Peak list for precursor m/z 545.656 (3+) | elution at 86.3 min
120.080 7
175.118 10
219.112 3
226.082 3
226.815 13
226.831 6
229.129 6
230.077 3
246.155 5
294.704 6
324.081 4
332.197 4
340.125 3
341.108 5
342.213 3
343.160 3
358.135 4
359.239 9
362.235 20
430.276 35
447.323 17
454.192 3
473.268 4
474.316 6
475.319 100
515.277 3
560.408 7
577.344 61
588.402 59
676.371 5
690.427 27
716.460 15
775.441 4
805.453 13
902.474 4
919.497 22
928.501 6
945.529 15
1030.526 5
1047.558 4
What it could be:
#1 [TMTpro]-GLLQNDLFAIAR	confident
Mods: a TMTpro tag on the N-terminus; Molecular formula: C68[13C]7H124N18[15N]2O20; Intensity explained: 88%; Cleavages seen: 11 of 11; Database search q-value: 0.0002; Organism: Bdellovibrio bacteriovorus; Stretches of unproven order: none
Peak identities: 120.08 (imm(F)), 175.12 (y1+), 219.11 (internal-FA), 229.13 (y2-NH3+), 230.08 (internal-ND), 246.16 (y2+), 332.20 (internal-LFA), 342.21 (y3-NH3+), 343.16 (internal-NDL), 358.14 (internal-QND), 359.24 (y3+), 362.24 (b1+), 430.28 (y4+), 447.32 (a2+), 475.32 (b2+), 515.28 (y9-H2O++), 560.41 (a3+), 577.34 (y5+), 588.40 (b3+), 690.43 (y6+), 716.46 (b4+), 805.45 (y7+), 902.47 (y8-NH3+), 919.50 (y8+), 928.50 (b6-NH3+), 945.53 (b6+), 1030.53 (y9-NH3+), 1047.56 (y9+)

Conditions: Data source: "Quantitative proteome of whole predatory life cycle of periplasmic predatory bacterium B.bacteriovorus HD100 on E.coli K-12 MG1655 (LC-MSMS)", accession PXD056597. Sample species: Bdellovibrio bacteriovorus HD100. Digestion: trypsin. The data come from Orbitrap Fusion Lumos.